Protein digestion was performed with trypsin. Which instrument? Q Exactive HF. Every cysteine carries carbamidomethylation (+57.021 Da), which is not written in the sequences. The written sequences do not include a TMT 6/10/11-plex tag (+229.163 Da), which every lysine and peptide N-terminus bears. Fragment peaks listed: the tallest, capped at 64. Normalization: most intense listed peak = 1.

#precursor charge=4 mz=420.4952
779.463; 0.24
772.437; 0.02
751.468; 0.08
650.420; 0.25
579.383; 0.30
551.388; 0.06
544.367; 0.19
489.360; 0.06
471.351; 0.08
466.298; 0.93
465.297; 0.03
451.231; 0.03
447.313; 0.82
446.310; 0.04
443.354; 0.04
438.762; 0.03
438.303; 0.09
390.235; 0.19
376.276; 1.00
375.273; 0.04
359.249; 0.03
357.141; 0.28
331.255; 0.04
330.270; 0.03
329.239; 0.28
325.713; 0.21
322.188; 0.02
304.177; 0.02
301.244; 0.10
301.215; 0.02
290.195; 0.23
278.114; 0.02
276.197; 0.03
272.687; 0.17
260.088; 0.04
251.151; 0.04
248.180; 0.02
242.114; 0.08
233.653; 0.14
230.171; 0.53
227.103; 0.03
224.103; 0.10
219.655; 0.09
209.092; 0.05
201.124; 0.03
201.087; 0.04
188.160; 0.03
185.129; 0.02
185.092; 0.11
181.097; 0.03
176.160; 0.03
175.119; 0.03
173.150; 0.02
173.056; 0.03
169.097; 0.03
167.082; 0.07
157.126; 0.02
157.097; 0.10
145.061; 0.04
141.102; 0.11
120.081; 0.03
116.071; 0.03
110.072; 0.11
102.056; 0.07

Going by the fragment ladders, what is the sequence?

The precursor sits at m/z 420.4952 with charge 4+, so the neutral mass is 1677.952 Da.

y fragments, read from the C-terminus, starting with one water and one proton (19.018):
y1 376.276: +357.258 = K(+229.16)
y2 447.313: +71.037 = A
y3 544.367: +97.054 = P
MH+ - last y ion: 1134.59 = a gap of unknown composition

Take a proton (1.007) as the start and read the b series from the N-terminus:
b1 329.239: +328.232 = V with the terminal +229.16
b2 466.298: +137.059 = H
b3 579.383: +113.085 = L/I
b4 650.420: +71.037 = A
b5 779.463: +129.043 = E

From b 779.463, y 544.367 and the neutral mass: 356.14 = a gap of unknown composition

Putting the steps together: VHLAE[gap 356.14]PAK. This is not a full sequence. L stands for leucine or isoleucine, which have the same mass.

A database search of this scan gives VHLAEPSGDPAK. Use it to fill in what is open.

PSGD accounts for the 356.14 gap (calc. 356.133).
The peptide's calculated mass is 1677.946 Da.

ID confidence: near certain
Annotation: 102.056 -> imm. E | 110.072 -> imm. H | 141.102 -> int(PA-CO) | 145.061 -> int(SG) | 157.097 -> int(PS-CO) | 167.082 -> int(PS-H2O) | 169.097 -> int(PA) | 173.056 -> int(GD) | 185.092 -> int(PS) | 185.129 -> int(LA) | 201.087 -> int(AE) | 209.092 -> int(EP-H2O) | 224.103 -> int(PSG-H2O) | 227.103 -> int(EP) | 230.171 -> whole tag | 233.653 -> b2 2+ | 242.114 -> int(PSG) | 251.151 -> int(HL) | 260.088 -> int(SGD) | 272.687 -> y3 2+ | 290.195 -> b3 2+ | 301.244 -> a1 | 322.188 -> int(HLA) | 325.713 -> b4 2+ | 329.239 -> b1 | 357.141 -> int(PSGD) | 359.249 -> y1-NH3 | 376.276 -> y1 | 390.235 -> b5 2+ | 438.303 -> a2 | 438.762 -> b6 2+ | 447.313 -> y2 | 451.231 -> int(HLAE) | 466.298 -> b2 | 544.367 -> y3 | 551.388 -> a3 | 579.383 -> b3 | 650.420 -> b4 | 751.468 -> a5 | 779.463 -> b5